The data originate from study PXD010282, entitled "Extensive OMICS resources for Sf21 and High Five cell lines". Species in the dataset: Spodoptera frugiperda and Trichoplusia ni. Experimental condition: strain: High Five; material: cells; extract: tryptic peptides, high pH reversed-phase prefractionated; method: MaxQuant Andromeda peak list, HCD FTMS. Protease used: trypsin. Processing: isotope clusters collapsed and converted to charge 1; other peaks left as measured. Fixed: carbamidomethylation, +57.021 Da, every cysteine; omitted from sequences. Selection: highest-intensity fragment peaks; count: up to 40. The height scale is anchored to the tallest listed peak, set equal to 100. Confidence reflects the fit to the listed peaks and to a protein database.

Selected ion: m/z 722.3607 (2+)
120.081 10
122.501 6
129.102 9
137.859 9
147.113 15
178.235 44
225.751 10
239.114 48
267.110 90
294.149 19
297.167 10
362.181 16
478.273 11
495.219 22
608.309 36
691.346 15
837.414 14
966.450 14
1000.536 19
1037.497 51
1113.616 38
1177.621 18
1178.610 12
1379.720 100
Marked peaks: 147.113 (y1), 294.149 (y2), 478.273 (y4), 1177.621 (y10), 267.110 (b2), 495.219 (b4), 608.309 (b5), 837.414 (b7), 966.450 (b8), 1037.497 (b9), 129.102 (y1-H2O), 1000.536 (y9-CH4SO), 1113.616 (y10-CH4SO), 362.181 (b3-H2O), 691.346 (b6-H2O), 239.114 (a2)
Peptide: HELDITQEALM[+15.9949]K (0.99)
Precursor error: -0.5 ppm | Matched intensity: 68% | Bond coverage: 8 of 11 | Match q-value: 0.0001 | Protein's organism: Trichoplusia ni | Observed mass: 1442.707 Da | Order taken from the database: H1-E2, L3-D4, T6-Q7